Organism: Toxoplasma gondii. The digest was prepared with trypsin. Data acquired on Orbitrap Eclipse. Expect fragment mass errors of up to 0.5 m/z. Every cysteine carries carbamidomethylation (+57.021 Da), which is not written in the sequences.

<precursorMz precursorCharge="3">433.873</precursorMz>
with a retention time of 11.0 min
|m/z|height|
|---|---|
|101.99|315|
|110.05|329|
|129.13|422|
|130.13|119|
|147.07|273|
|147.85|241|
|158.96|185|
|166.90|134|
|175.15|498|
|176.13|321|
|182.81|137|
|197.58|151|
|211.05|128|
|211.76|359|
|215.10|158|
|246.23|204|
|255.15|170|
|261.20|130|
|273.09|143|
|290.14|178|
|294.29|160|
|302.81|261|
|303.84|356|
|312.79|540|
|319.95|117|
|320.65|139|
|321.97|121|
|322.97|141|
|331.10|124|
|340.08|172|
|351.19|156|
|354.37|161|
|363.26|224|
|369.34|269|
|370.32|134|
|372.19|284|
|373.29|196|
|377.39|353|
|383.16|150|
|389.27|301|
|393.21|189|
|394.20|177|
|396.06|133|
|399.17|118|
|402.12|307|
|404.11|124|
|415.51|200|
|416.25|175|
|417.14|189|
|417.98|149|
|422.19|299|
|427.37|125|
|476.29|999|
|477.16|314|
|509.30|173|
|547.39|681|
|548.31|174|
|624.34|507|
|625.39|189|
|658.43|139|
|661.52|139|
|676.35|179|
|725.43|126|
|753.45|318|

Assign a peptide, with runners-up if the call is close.
  RHGASDEASVDR	0.99

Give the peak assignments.
| m/z | ion |
|---|---|
| 110.05 | immonium H |
| 129.13 | a1 |
| 175.15 | y1 |
| 211.76 | b4^2 |
| 255.15 | b5^2 |
| 290.14 | y2 |
| 294.29 | b2 |
| 312.79 | b6^2 |
| 351.19 | b3 |
| 372.19 | y3-17 |
| 377.39 | b7^2 |
| 389.27 | y3 |
| 422.19 | b4 |
| 476.29 | y4 |
| 477.16 | y4 13C |
| 509.30 | b5 |
| 547.39 | y5 |
| 548.31 | y5 13C |
| 624.34 | b6 |
| 625.39 | b6 13C |
| 676.35 | y6 |
| 753.45 | b7 |

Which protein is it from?
Putative peptidase S15 (TGRH88_058860, A0A7J6JU27), residues 391 to 402.

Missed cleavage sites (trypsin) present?
1 altogether: after R1.

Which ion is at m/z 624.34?
m/z: 624.34 | Ion: b6 | Description: the first 6 residues (RHGASD), charge 1+

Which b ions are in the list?
b2, b3, b4, b5, b6 and b7.